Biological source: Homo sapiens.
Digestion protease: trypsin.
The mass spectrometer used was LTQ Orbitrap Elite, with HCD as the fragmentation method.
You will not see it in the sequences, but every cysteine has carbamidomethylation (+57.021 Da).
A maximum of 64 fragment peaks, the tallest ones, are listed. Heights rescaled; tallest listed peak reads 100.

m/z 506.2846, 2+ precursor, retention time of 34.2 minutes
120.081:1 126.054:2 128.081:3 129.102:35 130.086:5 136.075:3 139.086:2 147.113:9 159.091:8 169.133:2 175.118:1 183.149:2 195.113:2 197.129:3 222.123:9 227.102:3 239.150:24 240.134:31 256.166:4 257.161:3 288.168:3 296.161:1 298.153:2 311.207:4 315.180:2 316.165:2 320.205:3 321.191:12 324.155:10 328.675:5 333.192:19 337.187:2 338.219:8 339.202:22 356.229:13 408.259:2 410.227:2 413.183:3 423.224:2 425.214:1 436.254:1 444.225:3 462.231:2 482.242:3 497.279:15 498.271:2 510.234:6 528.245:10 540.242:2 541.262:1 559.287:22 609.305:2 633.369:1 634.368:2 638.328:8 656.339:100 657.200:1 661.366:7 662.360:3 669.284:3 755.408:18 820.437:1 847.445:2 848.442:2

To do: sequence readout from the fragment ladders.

Precursor m/z = 506.2846, charge = 2+, neutral mass = 1010.555 Da.

y series | from C-terminus | start H2O + H+ (19.018):
y1 147.113: +128.095 = K
y2 333.192: +186.079 = W
y3 462.231: +129.039 = E
y4 559.287: +97.056 = P
y5 656.339: +97.052 = P
y6 755.408: +99.069 = V
Between the last y ion and the whole peptide (MH+): 256.15 = a gap, perhaps K + Q

b series from the N-terminal end, starting value H+ (1.007):
b2 257.161: +256.154 = a gap, perhaps K + Q
b3 356.229: +99.068 = V

Putting the steps together: <256.154>VPPEWK. This is not a full sequence.

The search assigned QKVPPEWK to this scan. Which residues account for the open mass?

QK accounts for the 256.154 gap (calc. 256.154).
Peptide mass: 1010.555 Da (calculated).

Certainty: secure, 99%
Explained peaks: 129.102 y1-H2O, 130.086 y1-NH3, 147.113 y1, 159.091 W immonium, 169.133 int. VP-CO, 195.113 int. PP, 197.129 int. VP, 227.102 int. PE, 239.150 b2-H2O, 240.134 b2-NH3, 257.161 b2, 315.180 y2-H2O, 316.165 y2-NH3, 324.155 int. PPE, 328.675 y5^2+, 333.192 y2, 338.219 b3-H2O, 339.202 b3-NH3, 356.229 b3, 413.183 int. PEW, 423.224 int. VPPE, 436.254 b4-NH3, 444.225 y3-H2O, 462.231 y3, 497.279 prec-H2O^2+, 510.234 int. PPEW, 559.287 y4, 638.328 y5-H2O, 656.339 y5, 661.366 b6-H2O, 755.408 y6, 847.445 b7-H2O, 848.442 b7-H2O 13C